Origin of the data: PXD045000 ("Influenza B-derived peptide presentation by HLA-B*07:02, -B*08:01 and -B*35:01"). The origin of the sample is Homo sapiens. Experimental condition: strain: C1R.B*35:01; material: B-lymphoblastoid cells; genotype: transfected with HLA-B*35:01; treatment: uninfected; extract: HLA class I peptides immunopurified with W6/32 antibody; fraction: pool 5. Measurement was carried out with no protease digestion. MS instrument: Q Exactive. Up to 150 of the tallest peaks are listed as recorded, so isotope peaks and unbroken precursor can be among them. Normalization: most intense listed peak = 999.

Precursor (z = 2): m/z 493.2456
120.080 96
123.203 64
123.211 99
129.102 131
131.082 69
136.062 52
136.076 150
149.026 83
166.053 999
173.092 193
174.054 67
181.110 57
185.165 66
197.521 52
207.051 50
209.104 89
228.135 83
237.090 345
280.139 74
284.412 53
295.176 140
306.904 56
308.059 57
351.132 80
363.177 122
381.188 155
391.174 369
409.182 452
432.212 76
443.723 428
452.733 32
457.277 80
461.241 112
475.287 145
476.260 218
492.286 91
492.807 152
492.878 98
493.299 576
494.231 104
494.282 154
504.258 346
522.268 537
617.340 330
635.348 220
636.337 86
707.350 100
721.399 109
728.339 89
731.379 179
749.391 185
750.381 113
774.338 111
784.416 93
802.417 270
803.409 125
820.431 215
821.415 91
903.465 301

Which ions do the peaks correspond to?
y1 166.053
a2 173.092
int AH-CO 181.110
int AH 209.104
int IN 228.135
y2 237.090
int AAH 280.139
y3 351.132
a4 381.188
b4-H2O 391.174
b4 409.182
parent-CH4SO++ 461.241
b5-H2O 504.258
b5 522.268
b6-H2O 617.340
b6 635.348
a7 721.399
b7-H2O 731.379
b7 749.391
b8-H2O 802.417
b8-NH3 803.409
b8 820.431

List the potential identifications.
EAAHIINAM[Oxidation] (confident, 99%)

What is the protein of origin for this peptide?
Serine/threonine-protein kinase Nek11 (NEK11, Q8NG66), residues 313 to 321.

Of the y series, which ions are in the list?
y1, y2 and y3.